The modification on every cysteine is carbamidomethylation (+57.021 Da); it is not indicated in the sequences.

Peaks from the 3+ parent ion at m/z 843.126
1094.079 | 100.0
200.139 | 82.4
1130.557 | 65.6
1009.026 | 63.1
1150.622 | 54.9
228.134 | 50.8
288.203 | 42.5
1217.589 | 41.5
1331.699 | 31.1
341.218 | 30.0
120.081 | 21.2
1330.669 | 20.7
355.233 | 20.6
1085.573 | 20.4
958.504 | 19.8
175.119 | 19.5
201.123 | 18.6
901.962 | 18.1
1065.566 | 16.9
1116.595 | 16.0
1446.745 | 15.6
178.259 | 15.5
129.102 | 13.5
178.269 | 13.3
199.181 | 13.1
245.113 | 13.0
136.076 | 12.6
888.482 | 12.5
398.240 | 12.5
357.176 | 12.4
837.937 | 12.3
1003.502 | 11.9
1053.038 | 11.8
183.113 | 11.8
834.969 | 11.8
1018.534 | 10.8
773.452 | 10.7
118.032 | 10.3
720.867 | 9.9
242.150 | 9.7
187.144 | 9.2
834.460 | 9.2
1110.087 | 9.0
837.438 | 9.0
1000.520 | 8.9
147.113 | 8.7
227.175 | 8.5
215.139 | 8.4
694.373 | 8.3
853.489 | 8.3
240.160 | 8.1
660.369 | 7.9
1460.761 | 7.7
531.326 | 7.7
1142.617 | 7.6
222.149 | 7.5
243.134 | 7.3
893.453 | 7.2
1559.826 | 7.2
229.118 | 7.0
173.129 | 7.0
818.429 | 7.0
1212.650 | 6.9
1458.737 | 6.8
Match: NLIGITIENIDSKLDDIEKDLR (99%)
Modifications: none
Theoretical neutral mass: 2526.3541 Da
Intensity explained: 62%
Protein's organism: Saccharomyces cerevisiae
Observed mass: 2526.356 Da
Matched peaks:
m/z 1094.079: y19²⁺
m/z 200.139: a2
m/z 1009.026: y17²⁺
m/z 1150.622: y20²⁺
m/z 228.134: b2
m/z 288.203: y2
m/z 341.218: b3
m/z 1085.573: y19-NH3²⁺
m/z 958.504: y16²⁺
m/z 175.119: y1
m/z 201.123: int(ID-CO)
m/z 901.962: y15²⁺
m/z 1065.566: y18²⁺
m/z 1116.595: y9
m/z 1446.745: y12
m/z 199.181: int(LI-CO)
m/z 888.482: y7
m/z 398.240: b4
m/z 357.176: int(IEN)
m/z 837.937: y14²⁺ iso1
m/z 1003.502: y8
m/z 773.452: y6
m/z 187.144: int(IT-CO)
m/z 837.438: y14²⁺
m/z 1000.520: y17-NH3²⁺
m/z 227.175: int(LI)
m/z 215.139: int(IT)
m/z 660.369: y5
m/z 531.326: y4
m/z 243.134: int(IE)
m/z 893.453: y15-NH3²⁺
m/z 1559.826: y13
m/z 229.118: int(ID)

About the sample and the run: The sample was sourced from Saccharomyces cerevisiae. enzyme=trypsin. The spectra were recorded on Orbitrap Fusion Lumos.